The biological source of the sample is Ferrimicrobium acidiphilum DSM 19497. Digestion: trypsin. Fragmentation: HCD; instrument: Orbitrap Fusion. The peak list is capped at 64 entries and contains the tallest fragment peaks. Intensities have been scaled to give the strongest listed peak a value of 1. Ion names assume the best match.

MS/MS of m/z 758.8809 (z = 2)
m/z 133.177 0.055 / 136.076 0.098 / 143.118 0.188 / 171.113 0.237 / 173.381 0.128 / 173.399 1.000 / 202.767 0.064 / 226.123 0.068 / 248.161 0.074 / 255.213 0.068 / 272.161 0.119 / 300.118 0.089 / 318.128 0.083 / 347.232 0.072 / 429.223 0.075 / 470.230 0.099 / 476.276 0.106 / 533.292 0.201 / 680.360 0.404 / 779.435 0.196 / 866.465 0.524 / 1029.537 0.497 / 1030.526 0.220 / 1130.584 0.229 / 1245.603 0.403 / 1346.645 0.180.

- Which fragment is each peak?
  866.47 → y8
1029.54 → y9
680.36 → y6
1245.60 → y11
171.11 → b2
1130.58 → y10
533.29 → y5
779.44 → y7
143.12 → a2
1346.65 → y12
272.16 → b3
476.28 → y4
470.23 → b5-H2O
136.08 → immonium Y
248.16 → y2
347.23 → y3

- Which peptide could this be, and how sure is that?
  GLTN[+0.9840]TYSVFGQ[+0.9840]VTK
Confidence: confident, 99%
Not ruled out: none

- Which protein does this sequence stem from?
  Peptidyl-prolyl cis-trans isomerase (cypB, A0A0D8FTG1), residues 215 to 228.